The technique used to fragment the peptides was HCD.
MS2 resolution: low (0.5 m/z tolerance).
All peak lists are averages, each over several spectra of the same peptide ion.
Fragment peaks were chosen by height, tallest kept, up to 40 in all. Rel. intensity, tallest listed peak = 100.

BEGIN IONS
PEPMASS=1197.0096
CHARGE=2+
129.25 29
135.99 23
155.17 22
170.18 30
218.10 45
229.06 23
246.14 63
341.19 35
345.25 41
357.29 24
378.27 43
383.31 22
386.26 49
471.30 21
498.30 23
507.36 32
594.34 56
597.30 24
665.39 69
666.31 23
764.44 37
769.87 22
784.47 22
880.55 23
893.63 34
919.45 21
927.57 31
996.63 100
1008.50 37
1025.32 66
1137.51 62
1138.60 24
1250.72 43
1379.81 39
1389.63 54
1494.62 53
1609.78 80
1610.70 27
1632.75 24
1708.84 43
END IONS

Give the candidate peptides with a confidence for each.
NMVGPGEVDDELEDEVASEC[Carbamidomethyl]AK (99%)

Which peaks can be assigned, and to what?
y18^2+: 996.63
y14: 1609.78
y6: 665.39
y19^2+: 1025.32
b2: 246.14
y10: 1137.51
y5: 594.34
y13: 1494.62
a2 or y2: 218.10
y3: 378.27
y15: 1708.84
y11: 1250.72
b3: 345.25
y12: 1379.81
y7: 764.44
y9: 1008.50
y8: 893.63
y4: 507.36
y1-H2O: 129.25
y14 M+1: 1610.70
y10 M+1: 1138.60
b2-NH3: 229.06
y6 M+1: 666.31
b8: 784.47
y16^2+: 919.45
a5: 471.30